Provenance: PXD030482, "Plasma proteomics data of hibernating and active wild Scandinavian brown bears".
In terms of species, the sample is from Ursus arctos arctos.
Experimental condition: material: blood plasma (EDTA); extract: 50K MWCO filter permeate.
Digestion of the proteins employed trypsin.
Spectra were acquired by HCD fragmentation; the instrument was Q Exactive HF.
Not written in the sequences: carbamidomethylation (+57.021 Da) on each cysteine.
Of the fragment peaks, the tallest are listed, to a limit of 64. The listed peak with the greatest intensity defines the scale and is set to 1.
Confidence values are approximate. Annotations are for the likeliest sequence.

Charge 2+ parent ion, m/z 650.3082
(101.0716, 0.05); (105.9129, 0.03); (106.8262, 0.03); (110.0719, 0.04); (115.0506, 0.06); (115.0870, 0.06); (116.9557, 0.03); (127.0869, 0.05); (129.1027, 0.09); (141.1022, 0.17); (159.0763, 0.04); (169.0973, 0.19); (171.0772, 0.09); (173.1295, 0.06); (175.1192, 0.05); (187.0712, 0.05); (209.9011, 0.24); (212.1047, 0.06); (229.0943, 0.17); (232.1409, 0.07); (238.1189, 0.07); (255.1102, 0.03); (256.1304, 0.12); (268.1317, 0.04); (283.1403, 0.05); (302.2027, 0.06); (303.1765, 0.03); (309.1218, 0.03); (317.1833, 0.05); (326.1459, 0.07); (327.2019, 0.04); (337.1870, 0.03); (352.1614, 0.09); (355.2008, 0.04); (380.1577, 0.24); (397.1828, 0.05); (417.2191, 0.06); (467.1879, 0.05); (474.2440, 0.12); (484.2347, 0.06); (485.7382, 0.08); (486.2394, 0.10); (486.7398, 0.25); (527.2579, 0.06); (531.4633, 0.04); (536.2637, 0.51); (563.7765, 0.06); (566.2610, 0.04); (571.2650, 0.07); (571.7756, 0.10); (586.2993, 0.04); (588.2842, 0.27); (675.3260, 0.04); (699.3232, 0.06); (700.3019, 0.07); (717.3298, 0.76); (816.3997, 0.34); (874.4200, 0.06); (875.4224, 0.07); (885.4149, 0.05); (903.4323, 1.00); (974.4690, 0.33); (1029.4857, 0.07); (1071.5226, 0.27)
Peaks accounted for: b2 = 115.0506 | PA-CO internal = 141.1022 | AS internal = 159.0763 | PA internal = 169.0973 | y1 = 175.1192 | NP internal = 212.1047 | b3 = 229.0943 | y2 = 232.1409 | PAS-H2O internal = 238.1189 | PAS internal = 256.1304 | NPA internal = 283.1403 | y3 = 303.1765 | b4-NH3 = 309.1218 | b4 = 326.1459 | PASV internal = 355.2008 | b5-NH3 = 380.1577 | b5 = 397.1828 | y4 = 417.2191 | b6-NH3 = 467.1879 | y5 = 474.2440 | y11-H2O^2+ = 527.2579 | y11^2+ = 536.2637 | b7-NH3 = 566.2610 | y6-NH3 = 571.2650 | y6 = 588.2842 | y7-H2O = 699.3232 | y7-NH3 = 700.3019 | y7 = 717.3298 | y8 = 816.3997 | y9-H2O = 885.4149 | y9 = 903.4323 | y10 = 974.4690 | y11 = 1071.5226
Hits:
* GGNPASVENGNAGR [firm]
Modifications: none; Formula: C50H82N20O21; Monoisotopic mass: 1298.5963 Da; Precursor error: +4.2 ppm; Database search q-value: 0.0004; Measured neutral mass: 1298.602 Da; Order not fixed by the main ion series: none